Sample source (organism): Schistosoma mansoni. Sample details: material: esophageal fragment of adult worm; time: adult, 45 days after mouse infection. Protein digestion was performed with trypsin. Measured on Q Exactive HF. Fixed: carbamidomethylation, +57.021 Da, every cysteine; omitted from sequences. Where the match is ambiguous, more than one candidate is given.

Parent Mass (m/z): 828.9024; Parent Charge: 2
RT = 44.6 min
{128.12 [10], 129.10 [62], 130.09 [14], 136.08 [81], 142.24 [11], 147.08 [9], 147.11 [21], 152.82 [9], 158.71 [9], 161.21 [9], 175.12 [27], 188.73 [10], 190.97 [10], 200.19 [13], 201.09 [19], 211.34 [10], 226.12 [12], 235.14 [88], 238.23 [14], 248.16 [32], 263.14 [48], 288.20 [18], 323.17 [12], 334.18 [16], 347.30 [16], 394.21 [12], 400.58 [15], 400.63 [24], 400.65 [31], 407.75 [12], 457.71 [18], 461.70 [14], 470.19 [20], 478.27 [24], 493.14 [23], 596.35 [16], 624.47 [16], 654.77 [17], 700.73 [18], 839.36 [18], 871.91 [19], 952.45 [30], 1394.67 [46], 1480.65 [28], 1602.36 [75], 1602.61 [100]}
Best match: YVAENKLDDMMVTK
Confidence: 0.99
Elemental formula: C71H117N17O24S2
Precursor error: +0.2 ppm
Cleavages seen: 7 of 13
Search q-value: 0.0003
Source protein: Sm 20.8 (Sm 20.8, P91804)
Location: 27-40
Taxon: Schistosoma mansoni
Observed mass: 1655.790 Da
Peak labels: 129.10 y1-18; 130.09 y1-17; 136.08 imm Y; 147.11 y1; 235.14 a2; 248.16 y2; 263.14 b2; 334.18 b3; 478.27 y4; 493.14 int DDMM; 839.36 y7; 952.45 y8; 1394.67 y12